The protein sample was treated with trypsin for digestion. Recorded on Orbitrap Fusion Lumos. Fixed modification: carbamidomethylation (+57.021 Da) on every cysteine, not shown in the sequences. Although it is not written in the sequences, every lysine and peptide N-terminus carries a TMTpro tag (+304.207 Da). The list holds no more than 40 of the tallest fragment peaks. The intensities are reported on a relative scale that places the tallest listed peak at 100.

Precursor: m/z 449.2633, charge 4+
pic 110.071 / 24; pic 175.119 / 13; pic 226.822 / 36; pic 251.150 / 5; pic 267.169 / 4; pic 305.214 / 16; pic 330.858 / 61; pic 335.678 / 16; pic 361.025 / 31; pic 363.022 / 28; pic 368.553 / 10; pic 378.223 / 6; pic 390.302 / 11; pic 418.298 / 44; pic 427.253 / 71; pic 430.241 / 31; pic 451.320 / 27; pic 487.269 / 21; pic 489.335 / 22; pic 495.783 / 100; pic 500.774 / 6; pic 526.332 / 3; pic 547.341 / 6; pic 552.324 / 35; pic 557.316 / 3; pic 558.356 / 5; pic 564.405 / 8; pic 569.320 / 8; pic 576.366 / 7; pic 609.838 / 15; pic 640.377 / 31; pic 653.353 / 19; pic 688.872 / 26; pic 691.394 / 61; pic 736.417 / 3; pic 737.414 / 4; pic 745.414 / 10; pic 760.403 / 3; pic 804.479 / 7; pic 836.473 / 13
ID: LASDIHGRPLPSAR [high, 99%]
Modifications: only the fixed ones
Chemical formula: C72[13C]7H133N23[15N]2O22
Calculated monoisotopic mass: 1793.0233 Da
Error: +0.5 ppm
Intensity explained: 77%
Backbone bonds with an ion: 9 of 13
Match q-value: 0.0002
Annotation: imm H 110.07; y1 175.12; internal IH 251.15; intact tag 305.21; y9+++ 330.86; y10+++ 368.55; a1 390.30; b1 418.30; y8++ 427.25; y4 430.24; y9-NH3++ 487.27; b2 489.34; y9++ 495.78; y10++ 552.32; b3-H2O 558.36; b8-NH3++ 569.32; b3 576.37; y11++ 609.84; y6 640.38; y12++ 653.35; y13++ 688.87; b4 691.39; b5 804.48; y8-NH3 836.47